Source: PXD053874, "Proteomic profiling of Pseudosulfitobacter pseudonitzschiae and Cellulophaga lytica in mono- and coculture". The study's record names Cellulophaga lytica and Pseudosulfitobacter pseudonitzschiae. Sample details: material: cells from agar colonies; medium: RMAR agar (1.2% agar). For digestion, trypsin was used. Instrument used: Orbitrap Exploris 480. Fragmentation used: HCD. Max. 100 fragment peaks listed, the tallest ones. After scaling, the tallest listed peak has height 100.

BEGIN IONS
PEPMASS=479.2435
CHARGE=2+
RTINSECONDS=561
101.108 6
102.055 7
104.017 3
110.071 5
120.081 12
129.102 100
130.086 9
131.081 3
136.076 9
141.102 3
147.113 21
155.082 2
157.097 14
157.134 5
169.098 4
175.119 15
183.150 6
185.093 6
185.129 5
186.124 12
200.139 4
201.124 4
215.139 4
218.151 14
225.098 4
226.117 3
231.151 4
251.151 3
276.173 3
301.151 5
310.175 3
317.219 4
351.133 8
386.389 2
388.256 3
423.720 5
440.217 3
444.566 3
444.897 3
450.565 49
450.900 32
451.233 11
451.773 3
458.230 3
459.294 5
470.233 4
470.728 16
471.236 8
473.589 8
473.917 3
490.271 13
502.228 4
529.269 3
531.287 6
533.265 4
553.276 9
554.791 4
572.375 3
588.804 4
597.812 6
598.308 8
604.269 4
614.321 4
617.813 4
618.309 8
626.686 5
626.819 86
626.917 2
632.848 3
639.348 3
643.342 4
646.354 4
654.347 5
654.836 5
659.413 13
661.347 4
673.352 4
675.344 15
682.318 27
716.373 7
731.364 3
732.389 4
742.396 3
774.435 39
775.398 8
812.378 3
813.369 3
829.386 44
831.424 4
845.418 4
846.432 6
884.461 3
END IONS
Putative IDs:
* KFENTYR (probable, 95%)
Modifications: none
Mass error: +0.9 ppm
Backbone bonds with an ion: 4 of 6
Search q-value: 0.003
Protein: Valine--tRNA ligase (valS, F0RAM1)
Organism: Cellulophaga lytica
Precursor neutral mass: 956.472 Da
Stretches of unproven order: N4-Y6
Annotation:
* 829.386 = y6
* 682.318 = y5
* 470.728 = precursor-NH3 2+
* 175.119 = y1
* 120.081 = F immonium
* 136.076 = Y immonium
* 553.276 = y4
* 102.055 = E immonium
* 101.108 = a1
* 502.228 = b4-NH3
* 276.173 = b2